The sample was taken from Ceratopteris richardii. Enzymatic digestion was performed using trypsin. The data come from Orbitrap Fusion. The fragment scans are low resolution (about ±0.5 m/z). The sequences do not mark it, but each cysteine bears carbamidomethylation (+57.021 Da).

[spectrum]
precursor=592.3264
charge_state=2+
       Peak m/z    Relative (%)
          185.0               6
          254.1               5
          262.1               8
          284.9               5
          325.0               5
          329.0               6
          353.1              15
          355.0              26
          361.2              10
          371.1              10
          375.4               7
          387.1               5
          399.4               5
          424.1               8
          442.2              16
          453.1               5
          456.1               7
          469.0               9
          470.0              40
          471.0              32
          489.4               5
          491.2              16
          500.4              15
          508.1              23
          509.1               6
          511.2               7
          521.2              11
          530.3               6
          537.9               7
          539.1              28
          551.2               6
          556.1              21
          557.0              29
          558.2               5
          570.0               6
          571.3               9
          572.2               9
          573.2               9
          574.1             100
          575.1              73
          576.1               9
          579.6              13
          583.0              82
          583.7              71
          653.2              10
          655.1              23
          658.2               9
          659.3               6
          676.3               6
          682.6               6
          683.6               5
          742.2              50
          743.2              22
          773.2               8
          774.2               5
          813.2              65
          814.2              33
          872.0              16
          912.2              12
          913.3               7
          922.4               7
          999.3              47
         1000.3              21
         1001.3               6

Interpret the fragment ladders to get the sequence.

For the precursor at m/z 592.3264 in charge state 2+, the neutral mass is 1182.638 Da.

Take water plus a proton (19.018) as the start and read the y series from the C-terminus:
y2 262.1: +243.1 = possibly D + K/Q, or E + N, or G + W, or R + S
y3 361.2: +99.1 = V
y4 508.1: +146.9 = F
y5 655.1: +147.0 = F
y6 742.2: +87.1 = S
y7 813.2: +71.0 = A
y8 912.2: +99.0 = V
y9 999.3: +87.1 = S
Intact peptide (MH+) less the final y ion: 184.3 = possibly A + L/I, or P + S

Series: b; read from: N-terminus; start: a proton (1.007):
b2 185.0: +184.0 = possibly A + L/I, or P + S
b? 371.1: +186.1 = possibly W, or A + D, or E + G, or S + V
b? 442.2: +71.1 = A
b? 676.3: +234.1 = possibly A + Y, or F + S, or H + P, or M(+15.99) + S
b? 922.4: +246.1 = possibly D + M, or F + V, or M(+15.99) + V
From the final b ion to the full peptide (MH+, water subtracted): 243.2 = possibly D + K/Q, or E + N, or G + W, or R + S

That gives [184.0 Da]SVASFFV[243.1 Da]; these steps do not settle the rest.

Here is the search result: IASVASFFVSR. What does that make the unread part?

184.0 Da is IA, whose residues add up to 184.121.
243.1 Da is SR, whose residues add up to 243.133.
Whole peptide: calculated 1182.640 Da, measured 1182.638.

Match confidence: high, 99%
Peak identities:
| m/z | ion |
|---|---|
| 583.0 | precursor-H2O++ |
| 813.2 | y7 |
| 742.2 | y6 |
| 999.3 | y9 |
| 814.2 | y7 isotope |
| 655.1 | y5 |
| 508.1 | y4 |
| 743.2 | y6 isotope |
| 1000.3 | y9 isotope |
| 491.2 | y9-H2O++ or y4-NH3 |
| 442.2 | b5 |
| 353.1 | b4-H2O |
| 500.4 | y9++ |
| 912.2 | y8 |
| 361.2 | y3 |
| 371.1 | b4 |
| 658.2 | b7-H2O |
| 424.1 | b5-H2O |
| 262.1 | y2 |
| 922.4 | b9 |
| 913.3 | y8 isotope |
| 511.2 | b6-H2O |
| 509.1 | y4 isotope |
| 676.3 | b7 |
| 185.0 | b2 |
| 254.1 | b3-H2O |